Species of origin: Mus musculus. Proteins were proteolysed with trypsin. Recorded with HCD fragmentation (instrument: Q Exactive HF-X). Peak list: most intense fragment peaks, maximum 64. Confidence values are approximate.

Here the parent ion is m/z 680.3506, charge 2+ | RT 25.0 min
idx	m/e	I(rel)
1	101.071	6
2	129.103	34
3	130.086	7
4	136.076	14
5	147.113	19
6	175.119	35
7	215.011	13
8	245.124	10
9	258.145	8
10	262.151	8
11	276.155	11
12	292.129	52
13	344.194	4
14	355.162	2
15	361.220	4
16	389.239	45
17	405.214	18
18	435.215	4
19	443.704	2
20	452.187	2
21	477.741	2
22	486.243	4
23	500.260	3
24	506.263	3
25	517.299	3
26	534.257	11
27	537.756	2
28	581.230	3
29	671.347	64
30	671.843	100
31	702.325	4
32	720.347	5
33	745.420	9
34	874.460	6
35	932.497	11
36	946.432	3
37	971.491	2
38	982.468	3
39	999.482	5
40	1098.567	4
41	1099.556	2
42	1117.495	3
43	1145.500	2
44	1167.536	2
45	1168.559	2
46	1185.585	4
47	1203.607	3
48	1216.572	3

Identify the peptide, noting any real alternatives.
QGSGRESPSLVSR (confident, 99%)

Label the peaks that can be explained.
parent-17^2 671.843; parent-18^2 671.347; y1 175.119; a3 245.124; y7 745.420; y2 262.151; a1 101.071; y8 874.460; b10 999.482; y3-17 344.194; b5 486.243; y3 361.220; b12 1185.585; b10-17 982.468; a10 971.491; b12-17 1168.559; b9^2 443.704

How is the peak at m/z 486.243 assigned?
mz=486.243; ion=b5; description=the first 5 residues (QGSGR), charge 1+

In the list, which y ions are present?
y1, y2, y3, y7 and y8.

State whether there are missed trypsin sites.
1, after R5.

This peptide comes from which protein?
Ataxin-2-like protein (Atxn2l, Q7TQH0), residues 331 to 343.